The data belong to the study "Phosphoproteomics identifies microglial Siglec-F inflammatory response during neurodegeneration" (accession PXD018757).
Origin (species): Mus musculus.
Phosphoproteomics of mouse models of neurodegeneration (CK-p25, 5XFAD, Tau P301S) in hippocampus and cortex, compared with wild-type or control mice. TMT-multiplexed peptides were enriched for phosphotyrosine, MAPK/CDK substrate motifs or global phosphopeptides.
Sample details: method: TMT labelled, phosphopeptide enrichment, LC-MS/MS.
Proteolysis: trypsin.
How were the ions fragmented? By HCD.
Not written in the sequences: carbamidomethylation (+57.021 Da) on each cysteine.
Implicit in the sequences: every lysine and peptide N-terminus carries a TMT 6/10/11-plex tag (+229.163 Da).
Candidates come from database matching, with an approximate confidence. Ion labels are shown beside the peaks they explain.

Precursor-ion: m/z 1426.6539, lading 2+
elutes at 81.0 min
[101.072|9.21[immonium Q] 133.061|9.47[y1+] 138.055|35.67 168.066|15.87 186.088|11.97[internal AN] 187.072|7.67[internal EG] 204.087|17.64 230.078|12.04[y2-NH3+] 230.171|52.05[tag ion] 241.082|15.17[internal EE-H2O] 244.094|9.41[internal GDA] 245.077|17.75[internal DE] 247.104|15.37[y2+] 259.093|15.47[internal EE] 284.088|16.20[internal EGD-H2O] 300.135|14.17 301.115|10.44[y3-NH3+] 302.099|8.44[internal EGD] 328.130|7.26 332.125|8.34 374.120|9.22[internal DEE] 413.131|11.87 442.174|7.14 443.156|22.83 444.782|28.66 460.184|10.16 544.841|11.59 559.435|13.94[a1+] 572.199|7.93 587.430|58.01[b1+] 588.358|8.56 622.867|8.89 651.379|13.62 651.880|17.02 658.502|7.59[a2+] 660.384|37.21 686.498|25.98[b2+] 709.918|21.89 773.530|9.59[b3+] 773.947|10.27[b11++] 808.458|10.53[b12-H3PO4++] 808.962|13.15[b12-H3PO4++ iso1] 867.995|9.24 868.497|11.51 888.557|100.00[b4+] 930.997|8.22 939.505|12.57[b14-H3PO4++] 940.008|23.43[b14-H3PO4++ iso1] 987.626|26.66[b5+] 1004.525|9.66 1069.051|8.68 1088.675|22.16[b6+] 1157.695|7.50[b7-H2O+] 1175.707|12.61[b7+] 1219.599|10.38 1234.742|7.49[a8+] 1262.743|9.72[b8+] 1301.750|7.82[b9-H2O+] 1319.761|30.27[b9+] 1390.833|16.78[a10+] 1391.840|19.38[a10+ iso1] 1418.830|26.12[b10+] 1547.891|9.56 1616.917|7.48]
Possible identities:
* KVSDVTSSGVQS[Phospho]FDEEEGDANN (very strong)
Modifications: phosphorylation on S12 | Chemical formula: C109[13C]8H185N28[15N]2O50P | Theoretical neutral mass: 2851.2803 Da | Error: +4.6 ppm | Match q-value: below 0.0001 | Organism: Mus musculus